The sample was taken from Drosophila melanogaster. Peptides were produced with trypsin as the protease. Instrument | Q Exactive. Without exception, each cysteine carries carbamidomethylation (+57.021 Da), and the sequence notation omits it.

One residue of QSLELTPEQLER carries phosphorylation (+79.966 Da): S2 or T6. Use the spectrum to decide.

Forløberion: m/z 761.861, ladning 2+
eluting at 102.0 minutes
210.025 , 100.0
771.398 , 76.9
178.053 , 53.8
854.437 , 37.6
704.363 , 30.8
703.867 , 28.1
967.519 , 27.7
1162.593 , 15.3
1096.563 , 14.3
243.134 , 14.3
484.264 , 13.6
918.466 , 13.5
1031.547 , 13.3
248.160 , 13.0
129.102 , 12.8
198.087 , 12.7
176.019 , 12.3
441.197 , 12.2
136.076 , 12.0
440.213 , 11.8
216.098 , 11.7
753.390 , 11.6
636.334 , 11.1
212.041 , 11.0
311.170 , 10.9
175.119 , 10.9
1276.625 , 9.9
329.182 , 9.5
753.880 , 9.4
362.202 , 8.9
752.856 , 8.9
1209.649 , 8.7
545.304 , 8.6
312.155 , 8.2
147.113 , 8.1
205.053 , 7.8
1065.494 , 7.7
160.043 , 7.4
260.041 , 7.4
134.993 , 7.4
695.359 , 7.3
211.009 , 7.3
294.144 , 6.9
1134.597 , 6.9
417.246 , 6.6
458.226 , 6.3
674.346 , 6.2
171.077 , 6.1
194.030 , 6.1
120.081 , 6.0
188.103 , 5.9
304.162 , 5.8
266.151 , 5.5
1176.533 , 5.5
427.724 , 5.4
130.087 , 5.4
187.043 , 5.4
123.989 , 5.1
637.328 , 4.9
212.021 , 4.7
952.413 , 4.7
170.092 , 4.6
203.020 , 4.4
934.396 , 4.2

The modification must be on T6, not on S2, to fit b2 at 216.098, b3 at 329.182 and y8 at 1065.494. The modification resides on T6; written in full, QSLELT(ph)PEQLER.

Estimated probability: 0.99
Annotated peaks: y6 at 771.40, y7-H3PO4 at 854.44, y8-H3PO4 at 967.52, y9-H3PO4 at 1096.56, internal LE at 243.13, y8-H3PO4(2+) at 484.26, b2-H2O at 198.09, b4-NH3 at 441.20, b4-H2O at 440.21, b2 at 216.10, y6-H2O at 753.39, b3-H2O at 311.17, y1 at 175.12, b3 at 329.18, p-H2O(2+) at 752.86, y10-H3PO4 at 1209.65, y4 at 545.30, b3-NH3 at 312.16, y8 at 1065.49, y3 at 417.25, b4 at 458.23, y5 at 674.35, a2 at 188.10, y2 at 304.16, y9-H2O at 1176.53, y7-H3PO4(2+) at 427.72, y7 at 952.41, y7-H2O at 934.40